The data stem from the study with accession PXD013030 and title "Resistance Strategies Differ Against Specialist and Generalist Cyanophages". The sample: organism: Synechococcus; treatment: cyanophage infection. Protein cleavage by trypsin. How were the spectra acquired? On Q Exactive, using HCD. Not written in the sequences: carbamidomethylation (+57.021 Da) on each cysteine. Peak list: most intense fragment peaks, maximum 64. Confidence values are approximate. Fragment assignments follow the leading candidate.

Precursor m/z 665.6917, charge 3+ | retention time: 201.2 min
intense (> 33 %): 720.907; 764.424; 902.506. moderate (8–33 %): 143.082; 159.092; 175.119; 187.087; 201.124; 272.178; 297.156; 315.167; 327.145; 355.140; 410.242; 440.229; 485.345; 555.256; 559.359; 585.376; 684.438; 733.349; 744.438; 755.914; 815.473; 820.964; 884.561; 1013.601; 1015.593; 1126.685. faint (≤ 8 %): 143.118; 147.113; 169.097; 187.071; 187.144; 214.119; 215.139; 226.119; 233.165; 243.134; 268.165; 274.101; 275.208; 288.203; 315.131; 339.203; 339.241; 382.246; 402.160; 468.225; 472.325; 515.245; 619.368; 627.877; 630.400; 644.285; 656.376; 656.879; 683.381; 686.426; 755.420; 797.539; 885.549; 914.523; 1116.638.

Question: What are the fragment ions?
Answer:
147.113: y1 +K
275.208: y2 +K
485.345: y4 +PL
684.438: y6 +AQ
884.561: y8 +SL
1013.601: y9 +E
1126.685: y10 +L
627.877: y11^2 +Q
720.907: y13^2 +GE
764.424: y14^2 +S
820.964: y15^2 +I
355.140: b3 +(-17.03)-QGW
468.225: b4 +I
555.256: b5 +S
619.368: y11-NH3^2
755.420: y14-H2O^2
755.914: y14-NH3^2
327.145: a3
440.229: a4
187.071: GE internal
201.124: IS internal
215.139: LE-CO internal
226.119: QP internal
243.134: LE internal
297.156: AQP internal
315.131: GEQ internal
339.203: QPL internal
339.241: PLK internal
402.160: SGEQ internal
410.242: LAQP internal
159.092: Imm-W

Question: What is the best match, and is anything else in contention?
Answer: (-17.03)-QGWISGEQLESLAQPLKK
Confidence: very high, 99%
Looks chimeric with: AAATISANASAIIR/2 at m/z 665.38, with b2 143.082, y1 175.119, b3 214.119, y2 288.203, b4 315.167, y4 472.325, y5 559.359, y7 744.438, y8 815.473, y9 902.506, y10 1015.593, y11 1116.638